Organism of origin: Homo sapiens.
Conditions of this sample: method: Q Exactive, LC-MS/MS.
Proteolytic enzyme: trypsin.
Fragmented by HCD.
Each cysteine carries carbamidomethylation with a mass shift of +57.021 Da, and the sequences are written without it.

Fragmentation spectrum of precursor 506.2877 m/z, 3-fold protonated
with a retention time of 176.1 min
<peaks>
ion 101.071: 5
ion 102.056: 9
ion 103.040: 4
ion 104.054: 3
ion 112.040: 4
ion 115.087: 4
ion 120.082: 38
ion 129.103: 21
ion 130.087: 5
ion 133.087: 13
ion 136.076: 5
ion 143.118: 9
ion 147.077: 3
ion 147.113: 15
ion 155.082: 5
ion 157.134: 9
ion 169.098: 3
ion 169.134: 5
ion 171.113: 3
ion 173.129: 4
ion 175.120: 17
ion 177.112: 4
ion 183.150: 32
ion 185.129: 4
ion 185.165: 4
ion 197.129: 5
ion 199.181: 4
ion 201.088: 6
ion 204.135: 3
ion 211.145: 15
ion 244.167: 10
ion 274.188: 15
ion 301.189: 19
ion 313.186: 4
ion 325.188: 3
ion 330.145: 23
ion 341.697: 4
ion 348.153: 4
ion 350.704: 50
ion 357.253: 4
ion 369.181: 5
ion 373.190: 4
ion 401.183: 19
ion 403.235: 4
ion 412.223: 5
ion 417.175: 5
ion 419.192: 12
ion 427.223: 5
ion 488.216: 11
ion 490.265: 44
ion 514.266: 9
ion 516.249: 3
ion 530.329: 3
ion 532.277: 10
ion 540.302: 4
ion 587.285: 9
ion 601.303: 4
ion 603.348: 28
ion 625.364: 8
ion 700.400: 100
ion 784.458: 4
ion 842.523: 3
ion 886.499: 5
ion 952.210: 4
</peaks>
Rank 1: EAFAIVSVPLSEVR
Reliability: very high, 99%
Calculated mass: 1515.8297 Da
Precursor error: +7.6 ppm
Share of listed intensity explained: 67%
Source protein: Inositol 1,4,5-trisphosphate-gated calcium channel ITPR2 (ITPR2, Q14571)
Protein's organism: Homo sapiens
Precursor neutral mass: 1515.841 Da
Peak assignments: 102.056 a1; 120.082 imm. F; 157.134 int. AI-CO; 169.134 int. VP-CO; 175.120 y1; 183.150 int. PL-CO; 185.129 int. AI; 197.129 int. VP; 201.088 b2; 211.145 int. PL; 274.188 y2; 330.145 b3-H2O; 341.697 y6-H2O^2+; 348.153 b3; 350.704 y6^2+; 401.183 b4-H2O; 403.235 y3; 419.192 b4; 427.223 int. PLSE; 490.265 y4; 514.266 b5-H2O; 532.277 b5; 603.348 y5; 700.400 y6; 886.499 y8